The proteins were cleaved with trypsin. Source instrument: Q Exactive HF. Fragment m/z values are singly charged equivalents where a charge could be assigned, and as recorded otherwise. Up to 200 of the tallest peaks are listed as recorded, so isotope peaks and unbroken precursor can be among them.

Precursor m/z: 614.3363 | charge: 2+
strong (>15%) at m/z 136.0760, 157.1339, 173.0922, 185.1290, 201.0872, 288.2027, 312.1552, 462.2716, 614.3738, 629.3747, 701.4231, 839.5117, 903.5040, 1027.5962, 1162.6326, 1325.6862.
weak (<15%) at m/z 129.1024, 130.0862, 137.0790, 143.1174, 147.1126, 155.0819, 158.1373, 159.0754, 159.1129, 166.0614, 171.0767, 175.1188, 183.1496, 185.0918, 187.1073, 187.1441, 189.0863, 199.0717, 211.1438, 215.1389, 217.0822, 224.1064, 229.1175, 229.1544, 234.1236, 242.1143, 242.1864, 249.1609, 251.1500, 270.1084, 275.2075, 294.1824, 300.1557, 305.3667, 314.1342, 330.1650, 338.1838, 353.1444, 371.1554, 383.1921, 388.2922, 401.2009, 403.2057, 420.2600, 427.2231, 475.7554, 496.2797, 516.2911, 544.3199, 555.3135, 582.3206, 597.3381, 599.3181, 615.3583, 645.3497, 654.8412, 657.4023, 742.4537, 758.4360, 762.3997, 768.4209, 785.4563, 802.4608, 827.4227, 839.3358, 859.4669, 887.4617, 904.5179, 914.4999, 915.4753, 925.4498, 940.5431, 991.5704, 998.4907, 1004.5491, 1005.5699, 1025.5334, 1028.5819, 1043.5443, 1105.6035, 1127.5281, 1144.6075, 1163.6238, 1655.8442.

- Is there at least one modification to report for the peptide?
  No, none to report.

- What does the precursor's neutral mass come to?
  1226.658 Da; that is (m/z − 1.00728) times 2.

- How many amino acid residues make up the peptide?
  Number of residues: 11.

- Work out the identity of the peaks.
  175.12 y1, 403.21 y3, 516.29 y4, 629.37 y5, 742.45 y6, 839.51 y7, 420.26 y7^2, 1027.60 y9, 201.09 b2, 462.27 y8-17^2, 270.11 b3-18, 371.16 b4-18, 173.09 a2

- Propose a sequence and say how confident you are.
  1. AESTPLLLNNR [99%]

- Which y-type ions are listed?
  y1, y3, y4, y5, y6, y7 and y9.